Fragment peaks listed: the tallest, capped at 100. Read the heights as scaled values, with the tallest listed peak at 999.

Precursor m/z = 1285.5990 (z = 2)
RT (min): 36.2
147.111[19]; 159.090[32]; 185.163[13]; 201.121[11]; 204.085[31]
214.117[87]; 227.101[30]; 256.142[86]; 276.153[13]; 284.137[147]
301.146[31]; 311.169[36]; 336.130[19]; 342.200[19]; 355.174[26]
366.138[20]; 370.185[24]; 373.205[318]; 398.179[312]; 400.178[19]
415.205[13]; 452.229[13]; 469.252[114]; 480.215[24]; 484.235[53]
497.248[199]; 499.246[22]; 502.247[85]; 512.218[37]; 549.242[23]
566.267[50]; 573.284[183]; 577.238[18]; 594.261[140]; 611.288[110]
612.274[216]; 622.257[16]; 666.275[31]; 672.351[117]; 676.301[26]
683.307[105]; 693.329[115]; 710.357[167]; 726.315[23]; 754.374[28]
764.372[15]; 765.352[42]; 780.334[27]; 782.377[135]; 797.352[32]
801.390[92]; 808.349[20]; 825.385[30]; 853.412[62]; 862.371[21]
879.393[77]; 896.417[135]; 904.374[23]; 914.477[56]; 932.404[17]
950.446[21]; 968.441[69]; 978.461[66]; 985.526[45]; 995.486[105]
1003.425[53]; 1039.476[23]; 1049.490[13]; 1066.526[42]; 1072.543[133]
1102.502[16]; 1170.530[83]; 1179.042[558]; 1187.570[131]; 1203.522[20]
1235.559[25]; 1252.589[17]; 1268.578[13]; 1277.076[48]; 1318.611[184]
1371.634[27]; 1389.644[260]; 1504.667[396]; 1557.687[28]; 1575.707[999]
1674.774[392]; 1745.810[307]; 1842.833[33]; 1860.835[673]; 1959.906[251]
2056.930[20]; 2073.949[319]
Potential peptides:
* VNPWNVDAVADAMDSALEVAEPEK (90%)
Mods: none
Formula: C111H172N28O40S
Calculated monoisotopic mass: 2569.2006 Da
Error: -6.7 ppm
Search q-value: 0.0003
Fragment matches:
147.111,y1 +K
276.153,y2 +E
373.205,y3 +P
502.247,y4 +E
573.284,y5 +A
672.351,y6 +V
801.390,y7 +E
914.477,y8 +L
1072.543,y10 +SA
1187.570,y11 +D
1318.611,y12 +M
1389.644,y13 +A
1504.667,y14 +D
1575.707,y15 +A
1674.774,y16 +V
1745.810,y17 +A
1860.835,y18 +D
1959.906,y19 +V
2073.949,y20 +N
1179.042,y22^2 +PW
214.117,b2 +VN
311.169,b3 +P
497.248,b4 +W
611.288,b5 +N
710.357,b6 +V
825.385,b7 +D
896.417,b8 +A
995.486,b9 +V
1066.526,b10 +A
1252.589,b12 +DA
484.235,y4-H2O
1371.634,y13-H2O
1557.687,y15-H2O
1842.833,y18-H2O
2056.930,y20-NH3
480.215,b4-NH3
594.261,b5-NH3
693.329,b6-NH3
808.349,b7-NH3
879.393,b8-NH3
978.461,b9-NH3
1049.490,b10-NH3
1235.559,b12-NH3
469.252,a4
1277.076,parent-NH3^2
227.101,internal EP
256.142,internal PW-CO
284.137,internal PW
342.200,internal LEV
398.179,internal NPW
400.178,internal NVDA
512.218,internal NPWN
612.274,internal PWNVD
683.307,internal PWNVDA
159.090,imm W

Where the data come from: Sampled organism(s): Arabidopsis thaliana. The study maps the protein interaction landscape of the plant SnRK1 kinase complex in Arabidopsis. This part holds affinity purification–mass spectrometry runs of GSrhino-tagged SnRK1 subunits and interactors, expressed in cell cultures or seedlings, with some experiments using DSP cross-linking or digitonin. Digest: trypsin.